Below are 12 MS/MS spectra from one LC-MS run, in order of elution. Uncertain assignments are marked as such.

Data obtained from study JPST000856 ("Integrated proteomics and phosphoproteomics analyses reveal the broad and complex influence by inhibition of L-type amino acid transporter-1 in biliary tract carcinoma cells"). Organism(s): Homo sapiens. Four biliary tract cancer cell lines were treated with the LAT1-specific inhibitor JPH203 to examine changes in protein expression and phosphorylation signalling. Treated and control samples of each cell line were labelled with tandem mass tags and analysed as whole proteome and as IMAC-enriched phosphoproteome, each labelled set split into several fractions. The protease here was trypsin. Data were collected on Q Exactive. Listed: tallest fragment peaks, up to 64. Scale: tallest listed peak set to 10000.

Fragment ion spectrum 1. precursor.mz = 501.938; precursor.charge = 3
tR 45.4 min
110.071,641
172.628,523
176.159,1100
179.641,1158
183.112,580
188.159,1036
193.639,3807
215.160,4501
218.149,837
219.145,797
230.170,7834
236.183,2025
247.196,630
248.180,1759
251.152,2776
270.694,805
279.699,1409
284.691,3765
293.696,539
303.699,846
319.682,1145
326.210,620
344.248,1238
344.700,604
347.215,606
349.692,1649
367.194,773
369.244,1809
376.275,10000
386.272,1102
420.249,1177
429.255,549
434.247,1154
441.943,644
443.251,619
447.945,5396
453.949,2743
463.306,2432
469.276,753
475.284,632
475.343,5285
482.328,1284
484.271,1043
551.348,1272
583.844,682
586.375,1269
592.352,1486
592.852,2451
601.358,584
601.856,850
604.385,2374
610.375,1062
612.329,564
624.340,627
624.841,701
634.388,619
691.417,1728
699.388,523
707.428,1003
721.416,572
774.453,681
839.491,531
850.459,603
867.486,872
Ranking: {"(tmt)-RLS(ph)M(ox)SEVK(tmt)": "firm"}
Chemical formula: C55[13C]8H113N14[15N]2O21PS; Matched intensity: 39%; Source protein: Disks large homolog 5 (DLG5, Q8TDM6); Order not fixed by the main ion series: L2-M4
Labelled peaks: 193.639 -> b1++, 230.170 -> tag ion, 284.691 -> b3-H3PO4++, 376.275 -> y1+, 386.272 -> b1+, 469.276 -> precursor-H3PO4+++, 475.343 -> y2+, 482.328 -> b2-NH3+, 586.375 -> y3-H2O+, 604.385 -> y3+, 691.417 -> y4+, 774.453 -> y5-CH4SO+

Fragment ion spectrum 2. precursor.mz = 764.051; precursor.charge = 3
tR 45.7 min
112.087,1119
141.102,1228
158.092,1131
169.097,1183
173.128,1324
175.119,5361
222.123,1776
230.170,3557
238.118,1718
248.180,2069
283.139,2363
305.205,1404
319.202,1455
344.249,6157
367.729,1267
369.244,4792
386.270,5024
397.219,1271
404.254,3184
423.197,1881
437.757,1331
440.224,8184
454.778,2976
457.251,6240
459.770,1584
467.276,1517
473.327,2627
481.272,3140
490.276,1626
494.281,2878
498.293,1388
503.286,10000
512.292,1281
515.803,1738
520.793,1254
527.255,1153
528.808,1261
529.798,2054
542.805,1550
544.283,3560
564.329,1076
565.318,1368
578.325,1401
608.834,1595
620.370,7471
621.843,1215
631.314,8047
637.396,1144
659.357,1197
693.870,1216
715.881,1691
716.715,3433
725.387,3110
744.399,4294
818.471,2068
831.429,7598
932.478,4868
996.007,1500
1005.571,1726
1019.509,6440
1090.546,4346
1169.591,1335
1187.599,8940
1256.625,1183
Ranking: {"(tmt)-RPPGPTT(ph)SPASTSLSSPGQR": "tentative", "(tmt)-RPPGPTTS(ph)PASTSLSSPGQR": "tentative", "(tmt)-RPPGPT(ph)TSPASTSLSSPGQR": "speculative"}
Source protein: 1-phosphatidylinositol 4,5-bisphosphate phosphodiesterase beta-3 (PLCB3, Q01970)
Labelled peaks (top candidate): 112.087 -> R-NH3 immonium, 141.102 -> internal PA-CO, 158.092 -> y1-NH3+, 169.097 -> internal PA, 175.119 -> y1+, 230.170 -> tag ion, 283.139 -> internal PGQ, 319.202 -> b4++, 367.729 -> b5++, 386.270 -> b1+, 440.224 -> y4-NH3+, 457.251 -> y4+, 459.770 -> b7-H3PO4++, 503.286 -> b8-H3PO4++, 527.255 -> y5-NH3+, 544.283 -> y5+, 620.370 -> b4-NH3+, 631.314 -> y6+, 637.396 -> b4+, 744.399 -> y7+, 818.471 -> b6-NH3+, 831.429 -> y8+, 932.478 -> y9+, 1005.571 -> b8-H3PO4+, 1019.509 -> y10+, 1090.546 -> y11+, 1169.591 -> y12-H2O+, 1187.599 -> y12+, 1256.625 -> y13-H2O+

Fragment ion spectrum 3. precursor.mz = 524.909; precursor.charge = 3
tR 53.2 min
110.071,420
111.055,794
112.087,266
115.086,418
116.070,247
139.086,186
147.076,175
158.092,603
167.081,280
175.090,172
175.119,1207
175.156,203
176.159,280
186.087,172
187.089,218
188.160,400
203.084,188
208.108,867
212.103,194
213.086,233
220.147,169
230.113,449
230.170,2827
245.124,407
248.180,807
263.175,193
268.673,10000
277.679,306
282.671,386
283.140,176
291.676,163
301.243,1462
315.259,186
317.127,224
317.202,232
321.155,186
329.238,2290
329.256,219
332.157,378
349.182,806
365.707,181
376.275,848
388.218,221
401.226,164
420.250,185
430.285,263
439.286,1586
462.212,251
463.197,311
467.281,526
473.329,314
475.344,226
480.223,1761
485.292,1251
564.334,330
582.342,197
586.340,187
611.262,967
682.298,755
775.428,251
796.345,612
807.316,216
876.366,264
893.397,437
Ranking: {"(tmt)-VSS(ph)PPNAMMSSR": "fair", "(tmt)-VS(ph)SPPNAMMSSR": "speculative"}
Source protein: Nuclear receptor coactivator 3 (NCOA3, Q9Y6Q9)
Labelled peaks (top candidate): 112.087 -> R-NH3 immonium, 158.092 -> y1-NH3+, 175.119 -> y1+, 230.170 -> tag ion, 245.124 -> y2-NH3+, 283.140 -> internal PNA, 301.243 -> a1+, 317.127 -> internal NAM, 329.238 -> b1+, 332.157 -> y3-NH3+, 349.182 -> y3+, 462.212 -> y4-H2O+, 463.197 -> y4-NH3+, 480.223 -> y4+, 485.292 -> b3-H3PO4+, 582.342 -> b4-H3PO4+, 611.262 -> y5+, 682.298 -> y6+, 796.345 -> y7+, 876.366 -> y8-NH3+, 893.397 -> y8+

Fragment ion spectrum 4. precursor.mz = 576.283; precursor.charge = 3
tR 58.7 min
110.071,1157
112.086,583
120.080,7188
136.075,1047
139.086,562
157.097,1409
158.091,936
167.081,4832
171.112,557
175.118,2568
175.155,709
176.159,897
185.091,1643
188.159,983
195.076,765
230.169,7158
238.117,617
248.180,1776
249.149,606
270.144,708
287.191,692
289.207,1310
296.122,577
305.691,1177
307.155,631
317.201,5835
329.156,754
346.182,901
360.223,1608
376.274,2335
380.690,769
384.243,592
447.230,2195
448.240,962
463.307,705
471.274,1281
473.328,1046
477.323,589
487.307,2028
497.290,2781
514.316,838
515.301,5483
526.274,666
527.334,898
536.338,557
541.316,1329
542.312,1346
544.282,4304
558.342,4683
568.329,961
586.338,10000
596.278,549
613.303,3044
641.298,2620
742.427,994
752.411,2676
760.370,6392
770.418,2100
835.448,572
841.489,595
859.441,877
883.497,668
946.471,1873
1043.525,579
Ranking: {"(tmt)-SPTAPSVFS(ph)PTGNR": "firm"}
Chemical formula: C69[13C]4H117N19[15N]O26P; Matched intensity: 74%; Source protein: Negative elongation factor A (NELFA, Q9H3P2); Order not fixed by the main ion series: P2-T3, P5-S6, V7-S9, G12-N13
Labelled peaks: 112.086 -> R-NH3 immonium, 120.080 -> F immonium, 157.097 -> internal PS-CO, 158.091 -> y1-NH3+, 167.081 -> internal PS-H2O, 175.118 -> y1+, 185.091 -> internal PS, 230.169 -> tag ion, 270.144 -> internal PTA, 289.207 -> a1+, 307.155 -> y6-H3PO4++, 317.201 -> b1+, 329.156 -> y3-NH3+, 346.182 -> y3+, 380.690 -> y7-H3PO4++, 447.230 -> y4+, 487.307 -> a3+, 497.290 -> b3-H2O+, 515.301 -> b3+, 526.274 -> y5-H2O+, 544.282 -> y5+, 558.342 -> a4+, 568.329 -> b4-H2O+, 586.338 -> b4+, 613.303 -> y6-H3PO4+, 742.427 -> a6+, 752.411 -> b6-H2O+, 760.370 -> y7-H3PO4+, 770.418 -> b6+, 859.441 -> y8-H3PO4+, 946.471 -> y9-H3PO4+, 1043.525 -> y10-H3PO4+

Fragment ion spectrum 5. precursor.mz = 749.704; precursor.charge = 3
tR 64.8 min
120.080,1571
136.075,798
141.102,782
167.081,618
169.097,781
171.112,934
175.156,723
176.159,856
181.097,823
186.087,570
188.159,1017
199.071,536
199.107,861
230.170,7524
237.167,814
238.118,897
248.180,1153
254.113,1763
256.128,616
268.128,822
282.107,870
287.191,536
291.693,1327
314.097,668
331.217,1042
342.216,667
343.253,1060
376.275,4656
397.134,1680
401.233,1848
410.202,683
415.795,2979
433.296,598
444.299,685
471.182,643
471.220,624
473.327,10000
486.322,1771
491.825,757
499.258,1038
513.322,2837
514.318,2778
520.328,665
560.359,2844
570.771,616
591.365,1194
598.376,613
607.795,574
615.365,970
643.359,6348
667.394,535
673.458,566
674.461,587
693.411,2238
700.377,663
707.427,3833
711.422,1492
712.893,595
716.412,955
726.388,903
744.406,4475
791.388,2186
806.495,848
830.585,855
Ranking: {"(tmt)-GNIETTS(ph)EDGQVFSPK(tmt)": "fair", "(tmt)-GNIETT(ph)SEDGQVFSPK(tmt)": "speculative"}
Source protein: Zinc finger CCCH domain-containing protein 13 (ZC3H13, Q5T200)
Labelled peaks (top candidate): 120.080 -> F immonium, 186.087 -> internal GQ, 230.170 -> tag ion, 237.167 -> y2++, 287.191 -> b1+, 376.275 -> y1+, 401.233 -> b2+, 473.327 -> y2+, 486.322 -> a3+, 514.318 -> b3+, 560.359 -> y3+, 615.365 -> a4+, 643.359 -> b4+, 707.427 -> y4+, 716.412 -> a5+, 744.406 -> b5+, 806.495 -> y5+

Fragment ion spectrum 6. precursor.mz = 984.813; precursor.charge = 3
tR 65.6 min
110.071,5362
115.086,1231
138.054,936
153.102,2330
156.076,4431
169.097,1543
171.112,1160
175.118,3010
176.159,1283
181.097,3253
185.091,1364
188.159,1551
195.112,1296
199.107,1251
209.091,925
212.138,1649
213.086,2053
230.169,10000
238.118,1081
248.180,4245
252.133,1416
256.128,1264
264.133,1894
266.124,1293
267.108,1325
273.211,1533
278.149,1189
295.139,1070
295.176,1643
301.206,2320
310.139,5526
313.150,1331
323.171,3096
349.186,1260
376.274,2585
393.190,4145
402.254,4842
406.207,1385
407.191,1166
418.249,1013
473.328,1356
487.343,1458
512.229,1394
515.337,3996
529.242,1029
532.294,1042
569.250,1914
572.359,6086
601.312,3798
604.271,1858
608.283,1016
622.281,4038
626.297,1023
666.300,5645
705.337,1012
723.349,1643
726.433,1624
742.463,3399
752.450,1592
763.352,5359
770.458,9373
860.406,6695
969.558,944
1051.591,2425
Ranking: {"(tmt)-ATLGPTPTT(ph)PPQPPDPSQPPPGPMQH": "tentative", "(tmt)-ATLGPTPT(ph)TPPQPPDPSQPPPGPMQH": "speculative"}
Source protein: E3 ubiquitin-protein ligase PPP1R11 (PPP1R11, O60927)
Labelled peaks (top candidate): 110.071 -> H immonium, 156.076 -> y1+, 171.112 -> internal LG, 181.097 -> internal PT-H2O, 185.091 -> internal PS, 195.112 -> internal PP, 199.107 -> internal PT, 213.086 -> internal PD, 230.169 -> tag ion, 238.118 -> internal GPT-H2O, 252.133 -> internal PPG, 256.128 -> internal GPT, 266.124 -> y2-H2O+, 267.108 -> y2-NH3+, 273.211 -> a1+, 295.139 -> internal PSQ-H2O, 301.206 -> b1+, 310.139 -> internal PPD, 313.150 -> internal PSQ, 323.171 -> internal PPQ, 349.186 -> internal PPPG, 402.254 -> b2+, 407.191 -> internal PPDP, 487.343 -> a3+, 512.229 -> y4+, 515.337 -> b3+, 529.242 -> y10-H2O++, 569.250 -> y5+, 572.359 -> b4+, 608.283 -> internal PPGPMQ, 622.281 -> internal PPDPSQ, 666.300 -> y6+, 742.463 -> a6+, 752.450 -> b6-H2O+, 763.352 -> y7+, 770.458 -> b6+, 860.406 -> y8+, 1051.591 -> b9-H3PO4+

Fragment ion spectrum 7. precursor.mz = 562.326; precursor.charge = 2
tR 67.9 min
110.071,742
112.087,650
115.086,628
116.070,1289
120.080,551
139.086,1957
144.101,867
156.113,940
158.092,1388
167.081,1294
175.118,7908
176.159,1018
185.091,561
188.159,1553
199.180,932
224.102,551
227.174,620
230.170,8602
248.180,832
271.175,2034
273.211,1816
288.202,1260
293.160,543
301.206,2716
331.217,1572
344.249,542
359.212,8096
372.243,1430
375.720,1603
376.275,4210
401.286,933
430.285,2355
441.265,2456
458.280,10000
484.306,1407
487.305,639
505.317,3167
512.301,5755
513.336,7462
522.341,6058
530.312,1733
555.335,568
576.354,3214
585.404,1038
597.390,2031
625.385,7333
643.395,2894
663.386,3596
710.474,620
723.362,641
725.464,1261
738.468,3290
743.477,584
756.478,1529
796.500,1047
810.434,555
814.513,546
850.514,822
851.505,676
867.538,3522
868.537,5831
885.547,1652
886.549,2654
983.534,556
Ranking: {"(tmt)-AAS(ph)ALLLR": "firm"}
Chemical formula: C44[13C]4H88N12[15N]O15P; Matched intensity: 40%; Source protein: Iron-sulfur cluster assembly enzyme ISCU (ISCU, Q9H1K1); Order not fixed by the main ion series: A4-L5
Labelled peaks: 112.087 -> R-NH3 immonium, 158.092 -> y1-NH3+, 175.118 -> y1+, 230.170 -> tag ion, 271.175 -> y2-NH3+, 273.211 -> a1+, 288.202 -> y2+, 301.206 -> b1+, 344.249 -> a2+, 372.243 -> b2+, 401.286 -> y3+, 441.265 -> b3-H3PO4+, 512.301 -> b4-H3PO4+, 513.336 -> precursor-H3PO4++, 585.404 -> y5+, 625.385 -> b5-H3PO4+, 723.362 -> b5+, 725.464 -> y7-H3PO4+, 738.468 -> b6-H3PO4+

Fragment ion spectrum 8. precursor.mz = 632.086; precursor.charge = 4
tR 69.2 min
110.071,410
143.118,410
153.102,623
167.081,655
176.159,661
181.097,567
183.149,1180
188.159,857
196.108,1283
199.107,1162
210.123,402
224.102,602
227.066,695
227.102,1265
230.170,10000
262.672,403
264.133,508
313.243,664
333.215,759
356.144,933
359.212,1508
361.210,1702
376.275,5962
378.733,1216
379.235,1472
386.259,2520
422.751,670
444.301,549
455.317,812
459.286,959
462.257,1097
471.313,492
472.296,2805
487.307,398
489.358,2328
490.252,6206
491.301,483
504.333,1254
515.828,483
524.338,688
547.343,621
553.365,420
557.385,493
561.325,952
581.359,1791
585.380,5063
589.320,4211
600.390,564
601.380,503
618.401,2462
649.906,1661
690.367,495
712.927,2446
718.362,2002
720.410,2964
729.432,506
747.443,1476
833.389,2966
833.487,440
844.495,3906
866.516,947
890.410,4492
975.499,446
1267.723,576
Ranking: {"(tmt)-MEVEDGLGS(ph)PK(tmt)PEEIK(tmt)": "firm"}
Chemical formula: C99[13C]12H185N21[15N]3O37PS; Matched intensity: 62%; Source protein: Mediator of RNA polymerase II transcription subunit 13-like (MED13L, Q71F56); Order not fixed by the main ion series: L7-S9
Labelled peaks: 199.107 -> internal PE-CO, 227.102 -> internal PE, 230.170 -> tag ion, 333.215 -> a1+, 356.144 -> internal PEE, 361.210 -> b1+, 376.275 -> y1+, 422.751 -> y5++, 455.317 -> internal PK(tmt), 462.257 -> a2+, 489.358 -> y2+, 490.252 -> b2+, 561.325 -> a3+, 589.320 -> b3+, 600.390 -> y3-H2O+, 601.380 -> y6++, 618.401 -> y3+, 649.906 -> y7++, 690.367 -> a4+, 712.927 -> y9-H3PO4++, 718.362 -> b4+, 729.432 -> y4-H2O+, 747.443 -> y4+, 833.389 -> b5+, 844.495 -> y5+, 890.410 -> b6+

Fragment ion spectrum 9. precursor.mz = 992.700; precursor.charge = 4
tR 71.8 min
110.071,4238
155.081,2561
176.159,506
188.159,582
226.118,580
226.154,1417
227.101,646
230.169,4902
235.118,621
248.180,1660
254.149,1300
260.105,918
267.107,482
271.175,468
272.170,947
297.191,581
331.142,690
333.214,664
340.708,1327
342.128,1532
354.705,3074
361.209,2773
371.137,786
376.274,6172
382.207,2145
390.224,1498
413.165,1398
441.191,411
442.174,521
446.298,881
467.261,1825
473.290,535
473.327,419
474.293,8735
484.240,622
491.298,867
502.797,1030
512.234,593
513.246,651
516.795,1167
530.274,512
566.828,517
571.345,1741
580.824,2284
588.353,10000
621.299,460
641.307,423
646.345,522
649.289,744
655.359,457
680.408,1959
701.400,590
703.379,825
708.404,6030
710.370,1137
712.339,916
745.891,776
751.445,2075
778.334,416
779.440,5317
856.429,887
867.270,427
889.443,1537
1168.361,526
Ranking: {"(tmt)-MLPHAPGVQMQAIPEDAVHEDS(ph)GDEDGEDPDK(tmt)": "firm"}
Chemical formula: C158[13C]8H258N41[15N]2O63PS2; Matched intensity: 84%; Source protein: Histone deacetylase 2 (HDAC2, Q92769); Order not fixed by the main ion series: P6-G7, I13-D26, G27-E28
Labelled peaks: 110.071 -> H immonium, 155.081 -> internal PG, 226.118 -> internal APG, 227.101 -> internal PE, 230.169 -> tag ion, 235.118 -> internal PH, 254.149 -> internal PGV, 260.105 -> internal QM, 267.107 -> internal HE, 331.142 -> internal MQA, 333.214 -> a1+, 342.128 -> internal PED, 354.705 -> b4++, 361.209 -> b1+, 376.274 -> y1+, 382.207 -> internal PGVQ, 390.224 -> b5++, 413.165 -> internal PEDA, 446.298 -> a2+, 467.261 -> b7++, 473.290 -> y2-H2O+, 474.293 -> b2+, 491.298 -> y2+, 512.234 -> internal PEDAV, 513.246 -> internal PGVQM, 516.795 -> b8++, 571.345 -> b3+, 580.824 -> b9++, 588.353 -> y3+, 641.307 -> internal PGVQMQ, 646.345 -> b10++, 649.289 -> internal PEDAVH, 680.408 -> a4+, 703.379 -> y4+, 708.404 -> b4+, 710.370 -> b11++, 745.891 -> b12++, 751.445 -> a5+, 779.440 -> b5+, 889.443 -> y6+

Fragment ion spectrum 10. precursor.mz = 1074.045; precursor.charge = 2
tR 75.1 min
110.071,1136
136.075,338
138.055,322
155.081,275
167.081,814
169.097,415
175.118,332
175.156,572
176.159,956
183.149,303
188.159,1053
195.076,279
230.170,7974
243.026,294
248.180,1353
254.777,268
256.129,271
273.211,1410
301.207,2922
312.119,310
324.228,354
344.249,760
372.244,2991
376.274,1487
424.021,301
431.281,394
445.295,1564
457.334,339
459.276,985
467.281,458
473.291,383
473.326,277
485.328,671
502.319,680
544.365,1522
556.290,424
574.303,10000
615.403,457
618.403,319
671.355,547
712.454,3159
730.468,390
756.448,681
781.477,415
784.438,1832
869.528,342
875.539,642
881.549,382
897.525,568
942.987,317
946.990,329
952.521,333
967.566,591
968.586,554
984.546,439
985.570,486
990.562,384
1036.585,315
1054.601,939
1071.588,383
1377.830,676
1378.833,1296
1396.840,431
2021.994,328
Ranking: {"(tmt)-AASDPLLSSVS(ph)PAVS(ph)K(tmt)": "good"}
Chemical formula: C82[13C]8H155N19[15N]2O34P2; Matched intensity: 66%; Source protein: Transcription factor E3 (TFE3, P19532); Order not fixed by the main ion series: V10-S15
Labelled peaks: 169.097 -> internal PA, 230.170 -> tag ion, 273.211 -> a1+, 301.207 -> b1+, 324.228 -> internal PLL, 344.249 -> a2+, 372.244 -> b2+, 376.274 -> y1+, 431.281 -> a3+, 445.295 -> y2-H3PO4+, 459.276 -> b3+, 544.365 -> y3-H3PO4+, 556.290 -> b4-H2O+, 574.303 -> b4+, 615.403 -> y4-H3PO4+, 671.355 -> b5+, 712.454 -> y5-H3PO4+, 756.448 -> a6+, 784.438 -> b6+, 869.528 -> a7+, 897.525 -> b7+, 984.546 -> b8+, 1071.588 -> b9+

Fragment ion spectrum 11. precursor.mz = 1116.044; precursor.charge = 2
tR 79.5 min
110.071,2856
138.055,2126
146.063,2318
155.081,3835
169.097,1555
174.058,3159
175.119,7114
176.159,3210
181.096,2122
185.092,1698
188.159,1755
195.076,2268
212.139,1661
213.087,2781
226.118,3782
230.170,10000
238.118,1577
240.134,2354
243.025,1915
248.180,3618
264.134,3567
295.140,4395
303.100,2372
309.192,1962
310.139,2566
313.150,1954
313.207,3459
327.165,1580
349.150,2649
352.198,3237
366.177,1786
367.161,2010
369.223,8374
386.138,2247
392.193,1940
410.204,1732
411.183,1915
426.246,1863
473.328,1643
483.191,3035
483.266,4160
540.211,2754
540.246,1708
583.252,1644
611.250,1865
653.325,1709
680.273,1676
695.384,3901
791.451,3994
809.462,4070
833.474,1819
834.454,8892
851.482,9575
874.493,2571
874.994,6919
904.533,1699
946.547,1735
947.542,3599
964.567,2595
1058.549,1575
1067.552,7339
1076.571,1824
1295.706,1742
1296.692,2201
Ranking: {"(ac)-MET(ph)PGASASSLLLPAASRPPR": "good"}
Chemical formula: C92H156N27O33PS; Matched intensity: 41%; Source protein: Splicing factor ESS-2 homolog (ESS2, Q96DF8); Order not fixed by the main ion series: P4-L12, P14-R18
Labelled peaks: 146.063 -> a1+, 174.058 -> b1+, 175.119 -> y1+, 226.118 -> internal PGA, 240.134 -> internal PAA, 303.100 -> b2+, 313.150 -> internal PGAS, 327.165 -> internal PAAS, 352.198 -> y3-NH3+, 369.223 -> y3+, 386.138 -> b3-H3PO4+, 483.191 -> b4-H3PO4+, 483.266 -> internal PAASR, 540.211 -> b5-H3PO4+, 611.250 -> b6-H3PO4+, 833.474 -> y8-H2O+, 834.454 -> y8-NH3+, 851.482 -> y8+, 874.493 -> y18++, 946.547 -> y9-H2O+, 947.542 -> y9-NH3+, 964.567 -> y9+

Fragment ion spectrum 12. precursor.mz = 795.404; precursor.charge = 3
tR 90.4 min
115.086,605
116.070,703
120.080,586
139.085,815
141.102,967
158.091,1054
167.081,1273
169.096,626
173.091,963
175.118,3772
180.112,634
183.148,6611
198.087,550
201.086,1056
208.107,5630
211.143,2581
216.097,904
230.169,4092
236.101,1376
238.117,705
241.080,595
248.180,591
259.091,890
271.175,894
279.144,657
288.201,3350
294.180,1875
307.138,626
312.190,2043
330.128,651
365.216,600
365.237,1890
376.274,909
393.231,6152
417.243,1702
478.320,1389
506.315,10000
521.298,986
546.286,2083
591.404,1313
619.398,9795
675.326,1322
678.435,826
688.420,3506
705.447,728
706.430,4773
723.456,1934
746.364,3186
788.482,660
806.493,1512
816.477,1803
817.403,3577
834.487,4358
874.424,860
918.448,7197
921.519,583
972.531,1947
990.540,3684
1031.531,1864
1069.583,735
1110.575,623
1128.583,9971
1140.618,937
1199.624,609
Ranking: {"(tmt)-YLLSQSS(ph)PAPLTAAEEELR": "good"}
Chemical formula: C99[13C]4H168N24[15N]O37P; Matched intensity: 83%; Source protein: Twinfilin-1 (TWF1, Q12792); Order not fixed by the main ion series: S7-P8
Labelled peaks: 141.102 -> internal PA-CO, 158.091 -> y1-NH3+, 169.096 -> internal PA, 173.091 -> internal TA, 175.118 -> y1+, 183.148 -> internal PL-CO, 198.087 -> internal SQ-H2O, 201.086 -> internal AE, 211.143 -> internal PL, 216.097 -> internal SQ, 230.169 -> tag ion, 241.080 -> internal EE-H2O, 259.091 -> internal EE, 271.175 -> y2-NH3+, 288.201 -> y2+, 294.180 -> internal PLT-H2O, 312.190 -> internal PLT, 330.128 -> internal AEE, 365.237 -> a1+, 393.231 -> b1+, 417.243 -> y3+, 478.320 -> a2+, 506.315 -> b2+, 546.286 -> y4+, 591.404 -> a3+, 619.398 -> b3+, 675.326 -> y5+, 678.435 -> a4+, 688.420 -> b4-H2O+, 706.430 -> b4+, 746.364 -> y6+, 806.493 -> a5+, 816.477 -> b5-H2O+, 817.403 -> y7+, 834.487 -> b5+, 918.448 -> y8+, 921.519 -> b6+, 990.540 -> b7-H3PO4+, 1031.531 -> y9+, 1110.575 -> y10-H2O+, 1128.583 -> y10+, 1199.624 -> y11+